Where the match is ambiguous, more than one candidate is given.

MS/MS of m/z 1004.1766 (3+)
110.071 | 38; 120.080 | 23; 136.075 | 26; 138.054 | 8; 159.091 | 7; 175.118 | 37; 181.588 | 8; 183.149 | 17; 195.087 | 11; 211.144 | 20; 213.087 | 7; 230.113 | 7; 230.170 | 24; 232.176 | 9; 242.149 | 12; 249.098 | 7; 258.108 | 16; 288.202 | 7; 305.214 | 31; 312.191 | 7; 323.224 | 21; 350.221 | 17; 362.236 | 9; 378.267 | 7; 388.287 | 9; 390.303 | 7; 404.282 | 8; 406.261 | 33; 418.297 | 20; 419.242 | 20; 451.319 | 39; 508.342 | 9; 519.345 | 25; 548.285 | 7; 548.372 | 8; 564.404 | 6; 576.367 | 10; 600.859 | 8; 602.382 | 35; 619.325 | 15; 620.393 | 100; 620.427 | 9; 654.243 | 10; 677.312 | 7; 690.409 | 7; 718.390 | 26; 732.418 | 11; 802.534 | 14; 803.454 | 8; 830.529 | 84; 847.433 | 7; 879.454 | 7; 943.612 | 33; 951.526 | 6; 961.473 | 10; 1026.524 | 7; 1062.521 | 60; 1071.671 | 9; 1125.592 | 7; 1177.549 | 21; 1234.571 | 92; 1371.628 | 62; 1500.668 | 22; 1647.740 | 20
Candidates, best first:
* [TMTpro]-TLTPIIQEYFEHGDTNEVAEMLR, very strong, 99%
Mods: a TMTpro tag on the N-terminus
Elemental formula: C127[13C]7H209N31[15N]2O43S
Error: +0.0 ppm
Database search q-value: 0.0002
From protein: Programmed cell death protein 4 (Pdcd4, Q61823)
Protein positions: 167-189
Taxon: Mus musculus
Interpreted peaks:
110.071 | 38 imm. H; 120.080 | 23 imm. F; 136.075 | 26 imm. Y; 138.054 | 8 ?; 159.091 | 7 ?; 175.118 | 37 y1; 181.588 | 8 ?; 183.149 | 17 PI-CO internal; 195.087 | 11 HG internal; 211.144 | 20 PI internal; 213.087 | 7 ?; 230.113 | 7 QE-CO internal; 230.170 | 24 ?; 232.176 | 9 ?; 242.149 | 12 IQ internal; 249.098 | 7 ?; 258.108 | 16 QE internal; 288.202 | 7 y2; 305.214 | 31 whole tag; 312.191 | 7 LTP internal; 323.224 | 21 ?; 350.221 | 17 ?; 362.236 | 9 ?; 378.267 | 7 a1; 388.287 | 9 ?; 390.303 | 7 ?; 404.282 | 8 ?; 406.261 | 33 b1; 418.297 | 20 ?; 419.242 | 20 y3; 451.319 | 39 ?; 508.342 | 9 ?; 519.345 | 25 b2; 548.285 | 7 y4; 548.372 | 8 ?; 564.404 | 6 ?; 576.367 | 10 ?; 600.859 | 8 ?; 602.382 | 35 b3-H2O; 619.325 | 15 y5; 620.393 | 100 b3; 620.427 | 9 ?; 654.243 | 10 ?; 677.312 | 7 y12-H2O++; 690.409 | 7 ?; 718.390 | 26 y6; 732.418 | 11 ?; 802.534 | 14 a5; 803.454 | 8 ?; 830.529 | 84 b5; 847.433 | 7 y7; 879.454 | 7 ?; 943.612 | 33 b6; 951.526 | 6 ?; 961.473 | 10 y8; 1026.524 | 7 ?; 1062.521 | 60 y9; 1071.671 | 9 b7; 1125.592 | 7 ?; 1177.549 | 21 y10; 1234.571 | 92 y11; 1371.628 | 62 y12; 1500.668 | 22 y13; 1647.740 | 20 y14

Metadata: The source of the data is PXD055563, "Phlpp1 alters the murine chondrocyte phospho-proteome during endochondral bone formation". The sample material stems from Mus musculus. Conditions of this sample: material: chondrocytes; extract: total protein (unenriched); fraction: 02. The peptides result from digestion with trypsin. Data acquired on Orbitrap Fusion Lumos.